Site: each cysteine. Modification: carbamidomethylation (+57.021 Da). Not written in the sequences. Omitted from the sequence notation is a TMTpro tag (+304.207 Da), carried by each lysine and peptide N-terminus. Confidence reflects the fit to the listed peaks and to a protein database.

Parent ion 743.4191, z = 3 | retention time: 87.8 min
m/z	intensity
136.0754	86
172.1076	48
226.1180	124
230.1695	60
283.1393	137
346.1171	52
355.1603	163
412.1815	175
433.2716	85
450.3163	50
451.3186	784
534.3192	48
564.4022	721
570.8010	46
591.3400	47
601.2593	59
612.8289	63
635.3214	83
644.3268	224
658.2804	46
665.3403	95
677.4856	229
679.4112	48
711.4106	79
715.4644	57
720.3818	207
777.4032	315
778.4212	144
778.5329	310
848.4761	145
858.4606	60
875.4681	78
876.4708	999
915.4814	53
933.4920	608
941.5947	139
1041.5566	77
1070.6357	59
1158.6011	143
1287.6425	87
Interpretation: QTGEGVGPQEYTLLK
Match probability: 0.99
Modifications: only the fixed ones | Molecular formula: C87[13C]14H164N20[15N]4O31 | Calculated mass: 2227.2345 Da | Precursor mass error: +0.4 ppm | Explained intensity: 81% | Cleavages seen: 13 of 14 | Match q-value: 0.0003 | Organism: Homo sapiens | Observed mass: 2227.235 Da | Order not fixed by the main ion series: P8-Q9
Peak identities:
mz,ion
876.4708,b6
451.3186,y1
564.4022,y2
933.4920,b7
777.4032,b5
778.5329,y4
677.4856,y3
720.3818,b4
412.1815,internal GPQE
355.1603,internal PQE
848.4761,a6
1158.6011,b9
941.5947,y5
283.1393,internal GPQ
226.1180,internal PQ
1287.6425,b10
136.0754,immonium Y
433.2716,b1
858.4606,b6-H2O
1070.6357,y6
915.4814,b7-H2O
534.3192,b2
591.3400,b3

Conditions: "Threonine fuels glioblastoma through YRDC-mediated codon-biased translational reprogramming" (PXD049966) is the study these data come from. This sample is of Homo sapiens origin. Sample details: strain: GSC456; material: glioblastoma stem cells; health: glioblastoma; fraction: 04. Digest: trypsin. Fragmentation by HCD; spectra measured on Orbitrap Fusion Lumos.